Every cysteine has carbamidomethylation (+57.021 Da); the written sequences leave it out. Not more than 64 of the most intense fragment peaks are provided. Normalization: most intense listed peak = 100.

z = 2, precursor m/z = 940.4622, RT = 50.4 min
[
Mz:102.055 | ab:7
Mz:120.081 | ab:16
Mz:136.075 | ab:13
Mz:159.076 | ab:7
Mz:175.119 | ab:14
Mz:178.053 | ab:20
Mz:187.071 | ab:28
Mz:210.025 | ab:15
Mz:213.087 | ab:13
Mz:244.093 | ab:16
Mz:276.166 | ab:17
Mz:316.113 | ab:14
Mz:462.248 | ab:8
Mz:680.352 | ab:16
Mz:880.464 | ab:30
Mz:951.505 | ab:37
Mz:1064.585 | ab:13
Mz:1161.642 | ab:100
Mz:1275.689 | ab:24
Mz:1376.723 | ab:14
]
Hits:
1. GEETSTNPIASIFAWTR (0.99)
Modified residues: none
Molecular formula: C83H126N22O28
Theoretical neutral mass: 1878.9112 Da
Observed mass: 1878.910 Da
Order not fixed by the main ion series: G1-E2, T4-S5, S11-I12, F13-A14
Peak identities: 175.119 [y(1)] | 276.166 [y(2)] | 462.248 [y(3)] | 680.352 [y(5)] | 880.464 [y(7)] | 951.505 [y(8)] | 1064.585 [y(9)] | 1161.642 [y(10)] | 1275.689 [y(11)] | 1376.723 [y(12)] | 187.071 [b(2)] | 316.113 [b(3)] | 159.076 [a(2)] | 102.055 [immonium E] | 120.081 [immonium F]

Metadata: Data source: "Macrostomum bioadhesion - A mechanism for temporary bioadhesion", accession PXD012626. Origin (species): Macrostomum lignano. Sample conditions: strain: DV1; material: adhesive footprints. Enzyme used for proteolysis: trypsin. The instrument in this experiment was Q Exactive; ions were fragmented by HCD.